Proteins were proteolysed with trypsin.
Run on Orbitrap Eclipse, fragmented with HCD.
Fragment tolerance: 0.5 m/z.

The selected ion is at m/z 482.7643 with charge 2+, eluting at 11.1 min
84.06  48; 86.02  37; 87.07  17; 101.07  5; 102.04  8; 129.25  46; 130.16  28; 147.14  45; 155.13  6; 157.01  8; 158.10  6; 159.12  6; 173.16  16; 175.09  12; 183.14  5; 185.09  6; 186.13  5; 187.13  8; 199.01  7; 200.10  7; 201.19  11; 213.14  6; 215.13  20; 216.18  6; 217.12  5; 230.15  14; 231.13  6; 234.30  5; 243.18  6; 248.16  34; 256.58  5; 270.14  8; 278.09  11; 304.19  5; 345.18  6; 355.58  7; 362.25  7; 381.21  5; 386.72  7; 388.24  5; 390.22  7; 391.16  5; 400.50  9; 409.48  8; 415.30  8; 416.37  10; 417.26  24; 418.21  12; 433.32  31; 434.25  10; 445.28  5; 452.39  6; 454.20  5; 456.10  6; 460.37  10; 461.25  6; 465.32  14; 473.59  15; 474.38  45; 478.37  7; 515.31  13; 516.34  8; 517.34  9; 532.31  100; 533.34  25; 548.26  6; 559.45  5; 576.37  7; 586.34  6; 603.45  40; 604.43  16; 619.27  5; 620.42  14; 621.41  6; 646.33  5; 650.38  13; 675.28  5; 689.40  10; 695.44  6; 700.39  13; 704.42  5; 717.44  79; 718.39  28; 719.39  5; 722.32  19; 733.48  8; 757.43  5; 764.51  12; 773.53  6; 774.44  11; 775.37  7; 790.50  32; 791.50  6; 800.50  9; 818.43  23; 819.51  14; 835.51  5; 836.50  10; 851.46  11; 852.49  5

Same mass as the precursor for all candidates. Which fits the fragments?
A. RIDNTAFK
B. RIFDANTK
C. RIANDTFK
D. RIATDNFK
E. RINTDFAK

The peptide is RIFDANTK (B).

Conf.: 99%
Explained peaks: b4 at 532.31, b6 at 717.44, a1 or y1-H2O at 129.25, y1 at 147.14, b5 at 603.45, L/I immonium at 86.02, y2 at 248.16, y4 at 433.32, b6 iso1 at 718.39, b4 iso1 at 533.34, b3 at 417.26, b7 at 818.43, b5 iso1 at 604.43, b7 iso1 at 819.51, y2-H2O at 230.15, b6-NH3 at 700.39, b4-NH3 at 515.31, a6 at 689.40, y4 iso1 at 434.25, b7-H2O at 800.50, b2 at 270.14, y4-H2O at 415.30, y3 at 362.25, b5-NH3 at 586.34, y6 at 695.44, y5 at 548.26, y3-NH3 at 345.18